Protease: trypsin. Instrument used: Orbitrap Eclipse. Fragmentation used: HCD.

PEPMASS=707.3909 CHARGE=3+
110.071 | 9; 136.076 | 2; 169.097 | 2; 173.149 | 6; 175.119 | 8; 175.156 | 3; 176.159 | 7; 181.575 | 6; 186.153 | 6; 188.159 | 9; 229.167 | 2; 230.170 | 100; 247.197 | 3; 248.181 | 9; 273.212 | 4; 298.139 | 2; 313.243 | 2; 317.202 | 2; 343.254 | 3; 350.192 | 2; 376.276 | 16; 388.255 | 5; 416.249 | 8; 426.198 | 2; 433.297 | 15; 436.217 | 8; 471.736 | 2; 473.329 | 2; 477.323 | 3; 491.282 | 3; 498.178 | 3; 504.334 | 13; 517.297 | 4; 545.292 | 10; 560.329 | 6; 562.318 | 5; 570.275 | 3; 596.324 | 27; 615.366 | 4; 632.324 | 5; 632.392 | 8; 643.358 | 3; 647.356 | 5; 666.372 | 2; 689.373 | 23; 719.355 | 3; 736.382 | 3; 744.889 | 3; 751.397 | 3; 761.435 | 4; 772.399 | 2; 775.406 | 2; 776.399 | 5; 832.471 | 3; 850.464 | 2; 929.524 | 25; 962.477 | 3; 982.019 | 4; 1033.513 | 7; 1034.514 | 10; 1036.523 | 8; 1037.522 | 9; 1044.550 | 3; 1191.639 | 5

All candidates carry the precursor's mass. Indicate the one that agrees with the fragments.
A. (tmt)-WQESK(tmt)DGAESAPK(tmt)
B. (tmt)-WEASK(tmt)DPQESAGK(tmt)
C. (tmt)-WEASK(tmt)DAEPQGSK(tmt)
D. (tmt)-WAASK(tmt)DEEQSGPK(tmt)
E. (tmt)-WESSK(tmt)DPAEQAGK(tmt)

The answer is (tmt)-WESSK(tmt)DPAEQAGK(tmt), option E.

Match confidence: very high, 99%
Peaks accounted for: 230.170 tag ion | 298.139 internal-PAE | 376.276 y1 | 388.255 a1 | 416.249 b1 | 426.198 internal-PAEQ | 433.297 y2 | 504.334 y3 | 517.297 a2 | 545.292 b2 | 596.324 b6^2 | 615.366 y4-NH3 | 632.324 b3 | 632.392 y4 | 647.356 internal-SSK(tmt)D | 719.355 b4 | 736.382 b9-NH3^2 | 744.889 b9^2 | 761.435 y5 | 832.471 y6 | 929.524 y7 | 1044.550 y8 | 1191.639 b6